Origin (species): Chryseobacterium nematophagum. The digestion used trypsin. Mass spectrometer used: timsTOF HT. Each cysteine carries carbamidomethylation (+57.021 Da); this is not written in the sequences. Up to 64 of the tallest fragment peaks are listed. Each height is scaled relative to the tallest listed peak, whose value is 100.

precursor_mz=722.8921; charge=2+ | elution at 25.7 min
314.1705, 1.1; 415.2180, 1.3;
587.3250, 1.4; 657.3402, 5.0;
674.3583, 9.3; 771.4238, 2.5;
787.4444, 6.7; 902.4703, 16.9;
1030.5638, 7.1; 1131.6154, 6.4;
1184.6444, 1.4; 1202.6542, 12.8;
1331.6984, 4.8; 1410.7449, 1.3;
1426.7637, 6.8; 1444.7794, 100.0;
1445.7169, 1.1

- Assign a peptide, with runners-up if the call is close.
  LEATKDISNNALR 0.99

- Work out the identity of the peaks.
  587.3250 (y5), 674.3583 (y6), 787.4444 (y7), 902.4703 (y8), 1030.5638 (y9), 1131.6154 (y10), 1202.6542 (y11), 1331.6984 (y12), 314.1705 (b3), 415.2180 (b4), 771.4238 (b7), 657.3402 (y6-17), 1184.6444 (y11-18), 1444.7794 (parent)

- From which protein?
  Streptolysin O (D1632_04105, A0A3M7LGB3), residues 513 to 525.

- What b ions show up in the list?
  b3, b4 and b7.

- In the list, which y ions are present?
  y5, y6, y7, y8, y9, y10, y11 and y12.

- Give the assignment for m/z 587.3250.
  m/z 587.3250 corresponds to y5, i.e. the last 5 residues (NNALR), charge 1+.